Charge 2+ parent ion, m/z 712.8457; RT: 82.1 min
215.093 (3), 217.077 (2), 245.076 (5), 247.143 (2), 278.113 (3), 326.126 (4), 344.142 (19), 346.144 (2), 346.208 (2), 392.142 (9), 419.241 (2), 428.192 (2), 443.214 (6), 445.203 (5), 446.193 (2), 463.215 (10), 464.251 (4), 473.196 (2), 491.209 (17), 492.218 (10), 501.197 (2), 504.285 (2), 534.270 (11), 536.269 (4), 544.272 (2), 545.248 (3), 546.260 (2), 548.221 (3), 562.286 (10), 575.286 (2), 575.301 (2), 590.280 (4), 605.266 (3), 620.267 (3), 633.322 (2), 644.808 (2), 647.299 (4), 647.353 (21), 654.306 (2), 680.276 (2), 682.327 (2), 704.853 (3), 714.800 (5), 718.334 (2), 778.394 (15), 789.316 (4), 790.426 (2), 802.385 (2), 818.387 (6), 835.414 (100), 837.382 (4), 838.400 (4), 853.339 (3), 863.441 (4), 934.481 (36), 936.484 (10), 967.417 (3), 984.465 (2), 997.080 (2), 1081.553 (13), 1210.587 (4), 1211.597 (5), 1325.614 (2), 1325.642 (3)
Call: VDEFVGMLDMLR 99%
Mods: none
Molecular formula: C62H101N15O19S2
Explained intensity: 69%
Cleavages seen: 9 of 11
Source protein: Biogenesis of lysosome-related organelles complex 1 subunit 4 (BLOC1S4, Q9NUP1)
Residues: 96-107
What each peak is:
* 419.241 = y3 +MLR
* 534.270 = y4 +D
* 647.353 = y5 +L
* 778.394 = y6 +M
* 835.414 = y7 +G
* 934.481 = y8 +V
* 1081.553 = y9 +F
* 1210.587 = y10 +E
* 1325.614 = y11 +D
* 344.142 = b3 +VDE
* 491.209 = b4 +F
* 590.280 = b5 +V
* 647.299 = b6 +G
* 818.387 = y7-NH3
* 654.306 = y11-H2O^2+
* 473.196 = b4-H2O
* 463.215 = a4
* 562.286 = a5
* 245.076 = internal DE
* 247.143 = internal FV
* 392.142 = internal DEF
* 1211.597 = y10 M+1

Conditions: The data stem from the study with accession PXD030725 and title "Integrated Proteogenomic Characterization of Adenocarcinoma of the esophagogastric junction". The biological material was derived from Homo sapiens. Sample conditions: material: esophagogastric junction tissue. The sample was digested using trypsin. Spectrometer: autoflex.